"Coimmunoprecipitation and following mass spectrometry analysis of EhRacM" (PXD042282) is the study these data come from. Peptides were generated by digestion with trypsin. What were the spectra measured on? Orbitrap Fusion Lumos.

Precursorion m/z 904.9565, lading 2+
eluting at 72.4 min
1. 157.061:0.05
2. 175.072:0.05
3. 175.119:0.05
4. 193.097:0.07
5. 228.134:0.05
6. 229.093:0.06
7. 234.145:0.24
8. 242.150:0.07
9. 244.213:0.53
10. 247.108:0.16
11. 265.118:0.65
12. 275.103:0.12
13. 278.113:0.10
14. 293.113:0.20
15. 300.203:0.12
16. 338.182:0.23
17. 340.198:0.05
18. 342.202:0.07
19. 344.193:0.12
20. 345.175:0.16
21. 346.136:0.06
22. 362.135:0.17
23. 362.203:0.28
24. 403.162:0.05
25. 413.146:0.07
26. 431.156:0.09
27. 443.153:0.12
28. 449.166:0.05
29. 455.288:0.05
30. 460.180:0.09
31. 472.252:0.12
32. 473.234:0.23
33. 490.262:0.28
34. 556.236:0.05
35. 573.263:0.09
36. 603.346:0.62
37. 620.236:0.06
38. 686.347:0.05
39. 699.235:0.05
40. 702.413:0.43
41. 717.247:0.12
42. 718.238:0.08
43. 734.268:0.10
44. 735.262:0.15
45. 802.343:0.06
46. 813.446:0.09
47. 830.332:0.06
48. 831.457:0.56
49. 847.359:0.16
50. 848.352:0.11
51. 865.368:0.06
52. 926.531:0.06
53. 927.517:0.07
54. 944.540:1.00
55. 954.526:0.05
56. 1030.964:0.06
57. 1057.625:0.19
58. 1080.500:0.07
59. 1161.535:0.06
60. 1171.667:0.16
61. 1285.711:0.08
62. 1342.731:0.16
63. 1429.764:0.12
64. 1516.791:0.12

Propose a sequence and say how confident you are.
EYSSGNNILEVLQQSK 99%

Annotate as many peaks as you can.
- y2, 234.145
- y3, 362.203
- y4, 490.262
- y5, 603.346
- y6, 702.413
- y7, 831.457
- y8, 944.540
- y9, 1057.625
- y10, 1171.667
- y11, 1285.711
- y12, 1342.731
- y13, 1429.764
- y14, 1516.791
- b2, 293.113
- b8, 865.368
- y3-H2O, 344.193
- y3-NH3, 345.175
- y4-H2O, 472.252
- y4-NH3, 473.234
- y7-H2O, 813.446
- y8-H2O, 926.531
- y8-NH3, 927.517
- b2-H2O, 275.103
- b3-H2O, 362.135
- b4-H2O, 449.166
- b6-H2O, 620.236
- b7-H2O, 734.268
- b7-NH3, 735.262
- b8-H2O, 847.359
- a2, 265.118
- internal-SS-H2O, 157.061
- internal-SS, 175.072
- internal-NI, 228.134
- internal-NN, 229.093
- internal-LQ, 242.150
- internal-LEV, 342.202
- internal-SSGN, 346.136
- internal-ILEV, 455.288

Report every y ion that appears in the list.
y2, y3, y4, y5, y6, y7, y8, y9, y10, y11, y12, y13 and y14.

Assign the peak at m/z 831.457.
m/z 831.457 corresponds to y7, i.e. the last 7 residues (EVLQQSK), charge 1+.